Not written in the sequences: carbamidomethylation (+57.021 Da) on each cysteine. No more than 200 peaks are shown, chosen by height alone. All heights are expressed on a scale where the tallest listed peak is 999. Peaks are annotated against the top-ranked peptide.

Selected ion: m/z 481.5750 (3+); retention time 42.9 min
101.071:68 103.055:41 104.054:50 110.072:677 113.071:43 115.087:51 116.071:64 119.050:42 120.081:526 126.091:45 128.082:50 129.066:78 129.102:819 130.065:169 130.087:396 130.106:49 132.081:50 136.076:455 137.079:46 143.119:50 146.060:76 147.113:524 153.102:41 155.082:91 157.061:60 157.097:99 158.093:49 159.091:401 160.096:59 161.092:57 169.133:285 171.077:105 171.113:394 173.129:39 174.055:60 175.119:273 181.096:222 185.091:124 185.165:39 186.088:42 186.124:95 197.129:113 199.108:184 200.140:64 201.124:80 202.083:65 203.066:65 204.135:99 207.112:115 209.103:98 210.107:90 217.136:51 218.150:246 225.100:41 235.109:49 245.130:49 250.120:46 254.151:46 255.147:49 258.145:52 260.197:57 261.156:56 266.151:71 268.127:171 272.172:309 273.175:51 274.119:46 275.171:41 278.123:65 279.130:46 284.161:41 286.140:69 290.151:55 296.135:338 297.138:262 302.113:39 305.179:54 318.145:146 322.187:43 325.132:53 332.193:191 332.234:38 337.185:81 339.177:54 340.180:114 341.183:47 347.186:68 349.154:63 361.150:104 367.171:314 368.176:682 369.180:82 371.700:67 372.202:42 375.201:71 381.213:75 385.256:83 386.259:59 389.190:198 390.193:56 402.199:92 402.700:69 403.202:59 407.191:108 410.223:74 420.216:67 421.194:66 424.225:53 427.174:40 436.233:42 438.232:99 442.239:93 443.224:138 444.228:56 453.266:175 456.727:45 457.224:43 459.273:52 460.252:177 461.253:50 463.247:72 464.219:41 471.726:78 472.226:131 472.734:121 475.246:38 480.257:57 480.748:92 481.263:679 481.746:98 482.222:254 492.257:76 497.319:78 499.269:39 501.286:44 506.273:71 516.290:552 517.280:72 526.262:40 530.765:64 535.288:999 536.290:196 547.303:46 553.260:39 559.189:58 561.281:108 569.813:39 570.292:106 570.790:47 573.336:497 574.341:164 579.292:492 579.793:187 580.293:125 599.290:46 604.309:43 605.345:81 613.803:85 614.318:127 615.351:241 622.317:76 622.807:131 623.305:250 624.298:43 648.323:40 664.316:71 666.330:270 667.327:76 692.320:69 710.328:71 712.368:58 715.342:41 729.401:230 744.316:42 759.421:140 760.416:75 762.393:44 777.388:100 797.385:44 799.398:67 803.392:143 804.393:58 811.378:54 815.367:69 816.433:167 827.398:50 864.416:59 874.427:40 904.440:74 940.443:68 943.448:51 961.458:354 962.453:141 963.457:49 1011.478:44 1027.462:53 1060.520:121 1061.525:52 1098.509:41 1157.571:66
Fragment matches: 147.113 = y1 | 218.150 = y2 | 381.213 = y3 | 438.232 = y4 | 535.288 = y5 | 666.330 = y6 | 803.392 = y7 | 402.199 = y7^2 | 904.440 = y8 | 961.458 = y9 | 1060.520 = y10 | 530.765 = y10^2 | 1157.571 = y11 | 579.292 = y11^2 | 622.807 = y12^2 | 199.108 = b2 | 286.140 = b3 | 777.388 = b8 | 129.102 = y1-18 | 130.087 = y1-17 | 200.140 = y2-18 | 201.124 = y2-17 | 943.448 = y9-18 | 472.226 = y9-18^2 | 570.292 = y11-18^2 | 613.803 = y12-18^2 | 181.096 = b2-18 | 268.127 = b3-18 | 622.317 = b7-18 | 171.113 = a2 | 258.145 = a3 | 254.151 = int PVG | 266.151 = int SPV-18 | 278.123 = int GTH-18 | 284.161 = int SPV | 296.135 = int GTH | 318.145 = int PGY | 341.183 = int SPVG | 427.174 = int GTHM | 492.257 = int PVGTH | 104.054 = M immonium | 110.072 = H immonium | 136.076 = Y immonium | 130.106 = y1-18 13C | 137.079 = Y immonium 13C | 402.700 = y7^2 13C | 403.202 = y7^2 13C2 | 536.290 = y5 13C | 570.790 = y11-18^2 13C | 579.793 = y11^2 13C | 580.293 = y11^2 13C2 | 804.393 = y7 13C | 962.453 = y9 13C | 963.457 = y9 13C2 | 1061.525 = y10 13C
Peptide candidates: {"PTSPVGTHMPGYAK": 0.99}
Modifications: none
Calculated monoisotopic mass: 1441.7024 Da
Backbone bonds with an ion: 12 of 13
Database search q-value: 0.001
Observed mass: 1441.703 Da
Termini: one end was not made by the enzyme
Order not shown by the fragments: P1-T2

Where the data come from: The origin of the sample is Segatella baroniae B14. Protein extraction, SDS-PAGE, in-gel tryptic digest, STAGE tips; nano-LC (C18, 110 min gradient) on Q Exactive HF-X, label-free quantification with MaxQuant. Experimental condition: strain: B14; material: cells; medium: M2-B. Proteins were proteolysed with trypsin. For these spectra the fragmentation method was HCD.